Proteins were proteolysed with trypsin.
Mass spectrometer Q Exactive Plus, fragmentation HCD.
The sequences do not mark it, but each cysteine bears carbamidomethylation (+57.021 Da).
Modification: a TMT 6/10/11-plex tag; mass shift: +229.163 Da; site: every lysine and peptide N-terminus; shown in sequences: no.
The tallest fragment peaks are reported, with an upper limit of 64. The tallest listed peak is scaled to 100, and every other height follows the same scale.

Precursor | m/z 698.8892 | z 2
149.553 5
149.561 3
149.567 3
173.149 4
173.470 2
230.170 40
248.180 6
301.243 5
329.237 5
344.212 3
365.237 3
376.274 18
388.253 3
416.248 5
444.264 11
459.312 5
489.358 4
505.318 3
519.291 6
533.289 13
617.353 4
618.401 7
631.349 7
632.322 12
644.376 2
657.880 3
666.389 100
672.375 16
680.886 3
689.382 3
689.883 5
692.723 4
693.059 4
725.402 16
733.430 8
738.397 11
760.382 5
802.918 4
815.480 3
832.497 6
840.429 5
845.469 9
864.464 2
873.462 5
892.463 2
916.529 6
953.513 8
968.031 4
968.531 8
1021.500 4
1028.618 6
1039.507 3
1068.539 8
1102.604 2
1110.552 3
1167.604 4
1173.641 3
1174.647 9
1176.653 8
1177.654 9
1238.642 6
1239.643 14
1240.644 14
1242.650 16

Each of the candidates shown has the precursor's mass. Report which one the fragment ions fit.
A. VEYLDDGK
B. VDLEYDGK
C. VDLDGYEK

Select C (VDLDGYEK).

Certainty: near certain
Annotated peaks: 230.17 [intact tag], 301.24 [a1], 329.24 [b1], 376.27 [y1], 444.26 [b2], 505.32 [y2], 644.38 [a4], 672.38 [b4], 689.88 [precursor-H2O²⁺], 725.40 [y4], 840.43 [y5], 864.46 [a6], 892.46 [b6], 953.51 [y6], 1021.50 [b7], 1068.54 [y7]